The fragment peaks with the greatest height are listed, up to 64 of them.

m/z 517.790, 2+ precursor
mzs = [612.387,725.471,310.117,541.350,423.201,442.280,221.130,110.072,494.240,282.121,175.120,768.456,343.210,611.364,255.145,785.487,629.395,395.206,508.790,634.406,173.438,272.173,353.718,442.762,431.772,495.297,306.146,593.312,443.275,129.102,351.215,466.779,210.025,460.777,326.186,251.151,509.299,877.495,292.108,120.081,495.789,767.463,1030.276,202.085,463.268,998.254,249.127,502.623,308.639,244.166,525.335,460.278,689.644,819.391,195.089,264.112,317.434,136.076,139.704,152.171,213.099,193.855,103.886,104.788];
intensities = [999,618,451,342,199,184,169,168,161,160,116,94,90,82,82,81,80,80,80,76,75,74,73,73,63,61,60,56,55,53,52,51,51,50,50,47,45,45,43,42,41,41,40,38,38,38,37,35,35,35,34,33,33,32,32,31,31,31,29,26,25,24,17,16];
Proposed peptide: DHVALQVPR
Probability: 75%
Observed mass: 1033.565 Da
Fragment assignments: 110.07 -> imm H | 175.12 -> y1 | 255.15 -> y2-NH3 | 272.17 -> y2 | 395.21 -> a4 | 423.20 -> b4 | 460.28 -> y8(2+) | 508.79 -> prec-H2O(2+) | 612.39 -> y5

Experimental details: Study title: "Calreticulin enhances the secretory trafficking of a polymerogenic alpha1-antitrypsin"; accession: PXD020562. The origin of the sample is Homo sapiens. Conditions of this sample: strain: Huh7.5; material: hepatoma cells; treatment: transfected with eYFP-ATZ; extract: GFP-Trap pull-down of eYFP-ATZ. Proteins were proteolysed with trypsin. MS/MS fragmentation: HCD.